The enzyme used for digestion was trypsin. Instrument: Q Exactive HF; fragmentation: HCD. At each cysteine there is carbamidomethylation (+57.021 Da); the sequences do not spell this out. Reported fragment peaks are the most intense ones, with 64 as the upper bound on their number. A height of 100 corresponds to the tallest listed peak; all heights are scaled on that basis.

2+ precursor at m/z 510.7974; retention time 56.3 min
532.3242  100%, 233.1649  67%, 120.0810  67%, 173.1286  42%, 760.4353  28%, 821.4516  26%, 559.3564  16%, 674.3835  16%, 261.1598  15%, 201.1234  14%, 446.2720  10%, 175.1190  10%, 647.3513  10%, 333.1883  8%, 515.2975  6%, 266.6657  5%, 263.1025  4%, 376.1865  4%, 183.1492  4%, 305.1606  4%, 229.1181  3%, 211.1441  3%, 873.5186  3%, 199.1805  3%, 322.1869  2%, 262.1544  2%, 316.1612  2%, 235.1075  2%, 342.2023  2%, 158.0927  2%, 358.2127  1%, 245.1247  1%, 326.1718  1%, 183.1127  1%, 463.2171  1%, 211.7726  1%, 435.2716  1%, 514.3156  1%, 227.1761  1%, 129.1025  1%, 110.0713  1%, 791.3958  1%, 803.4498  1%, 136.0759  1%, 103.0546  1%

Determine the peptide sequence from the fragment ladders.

The precursor's neutral mass is 1019.580 Da, given m/z 510.7974 and charge 2+.

y ions, from the C-terminus, starting at water plus a proton (19.018):
y1 175.1190: +156.1012 = R
y2 322.1869: +147.0679 = F
y3 435.2716: +113.0847 = L/I
y4 532.3242: +97.0526 = P
y5 647.3513: +115.0271 = D
y6 760.4353: +113.0840 = L/I
y7 873.5186: +113.0833 = L/I
MH+ minus the last y ion: 147.07 = F

The peptide that matches is FILDPIFR, with a calculated mass of 1019.580 Da. The steps do not tell L from I, so the letters chosen there are not shown by the ladders.

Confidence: 99%
Fragment annotation:
* 175.1190 = y1
* 322.1869 = y2
* 435.2716 = y3
* 532.3242 = y4
* 266.6657 = y4 2+
* 647.3513 = y5
* 760.4353 = y6
* 873.5186 = y7
* 261.1598 = b2
* 158.0927 = y1-NH3
* 305.1606 = y2-NH3
* 514.3156 = y4-H2O
* 515.2975 = y4-NH3
* 233.1649 = a2
* 183.1492 = PI-CO internal
* 199.1805 = IL-CO internal
* 201.1234 = LD-CO internal
* 211.1441 = PI internal
* 227.1761 = IL internal
* 229.1181 = LD internal
* 326.1718 = LDP internal
* 342.2023 = ILD internal
* 358.2127 = PIF internal
* 120.0810 = F immonium